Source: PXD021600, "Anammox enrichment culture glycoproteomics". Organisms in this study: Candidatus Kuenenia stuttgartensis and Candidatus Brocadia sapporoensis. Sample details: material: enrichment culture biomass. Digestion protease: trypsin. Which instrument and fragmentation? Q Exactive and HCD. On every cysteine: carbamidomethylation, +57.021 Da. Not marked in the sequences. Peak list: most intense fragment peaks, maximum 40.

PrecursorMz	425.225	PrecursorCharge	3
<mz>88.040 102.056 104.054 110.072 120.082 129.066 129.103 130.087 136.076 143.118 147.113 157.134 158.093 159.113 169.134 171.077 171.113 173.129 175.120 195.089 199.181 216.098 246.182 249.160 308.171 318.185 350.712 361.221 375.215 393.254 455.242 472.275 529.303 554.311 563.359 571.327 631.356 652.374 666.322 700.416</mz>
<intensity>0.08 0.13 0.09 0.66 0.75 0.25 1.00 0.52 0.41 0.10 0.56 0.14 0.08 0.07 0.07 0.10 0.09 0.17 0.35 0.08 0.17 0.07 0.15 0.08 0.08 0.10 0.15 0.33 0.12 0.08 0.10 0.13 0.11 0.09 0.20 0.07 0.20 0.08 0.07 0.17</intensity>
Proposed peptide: TNDGSVHGLFVK (0.99)
Mods: none | Formula: C56H88N16O18 | Calculated monoisotopic mass: 1272.6463 Da | Intensity explained: 61% | Protein match: UspA domain-containing protein (KsCSTR_29220, Q1Q5U2) | Protein positions: 28-39 | Observed mass: 1272.653 Da
Marked peaks: immonium D 88.040 | immonium H 110.072 | immonium F 120.082 | y1-H2O 129.103 | y1-NH3 130.087 | internal GL-CO 143.118 | y1 147.113 | internal GL 171.113 | internal HG 195.089 | b2 216.098 | y2 246.182 | internal HGL 308.171 | internal GLF 318.185 | y6++ 350.712 | y3 393.254 | internal HGLF 455.242 | y9++ 472.275 | y5 563.359 | y6 700.416